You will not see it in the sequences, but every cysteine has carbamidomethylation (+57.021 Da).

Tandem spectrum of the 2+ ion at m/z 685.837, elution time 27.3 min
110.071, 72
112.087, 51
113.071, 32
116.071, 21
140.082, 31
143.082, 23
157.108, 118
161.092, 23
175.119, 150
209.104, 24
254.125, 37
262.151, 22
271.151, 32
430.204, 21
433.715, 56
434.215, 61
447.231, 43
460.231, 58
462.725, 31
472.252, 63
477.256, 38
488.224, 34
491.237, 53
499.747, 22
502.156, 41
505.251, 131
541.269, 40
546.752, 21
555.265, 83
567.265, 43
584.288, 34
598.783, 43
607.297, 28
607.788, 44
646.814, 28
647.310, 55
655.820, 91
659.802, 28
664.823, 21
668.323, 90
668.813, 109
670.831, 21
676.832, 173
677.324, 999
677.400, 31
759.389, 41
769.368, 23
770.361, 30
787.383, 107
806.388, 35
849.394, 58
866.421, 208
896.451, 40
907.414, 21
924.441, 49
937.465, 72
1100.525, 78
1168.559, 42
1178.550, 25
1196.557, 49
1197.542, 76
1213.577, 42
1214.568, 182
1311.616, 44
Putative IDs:
* RNYAPGQHGQSR - near certain, 99%
Theoretical neutral mass: 1369.6599 Da; Share of listed intensity explained: 79%; Cleavages seen: 10 of 11; Residues the ladder does not order: G6-Q7
What each peak is: y1 +R = 175.119 | y2 +S = 262.151 | y4 +GQ = 447.231 | y5 +H = 584.288 | y7 +GQ = 769.368 | y8 +P = 866.421 | y8^2 = 433.715 | y9 +A = 937.465 | y10 +Y = 1100.525 | y11 +N = 1214.568 | y11^2 = 607.788 | b2 +RN = 271.151 | b3 +Y = 434.215 | b4 +A = 505.251 | b7 +PGQ = 787.383 | b8 +H = 924.441 | b8^2 = 462.725 | b9^2 +G = 491.237 | b10^2 +Q = 555.265 | b11 +S = 1196.557 | b11^2 = 598.783 | y1-18 = 157.108 | y4-17 = 430.204 | y5-17 = 567.265 | y8-17 = 849.394 | y9-18^2 = 460.231 | y11-17 = 1197.542 | b2-17 = 254.125 | b4-17 = 488.224 | b7-17 = 770.361 | b8-17 = 907.414 | b10-17^2 = 546.752 | b11-18 = 1178.550 | a4 = 477.256 | a7 = 759.389 | a8 = 896.451 | a11 = 1168.559 | p-18^2 = 676.832 | p-17^2 = 677.324 | imm. H = 110.071 | imm. R-17 = 112.087

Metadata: Proteins were cut into peptides with trypsin. Mass spectrometer Orbitrap Exploris 480, fragmentation HCD.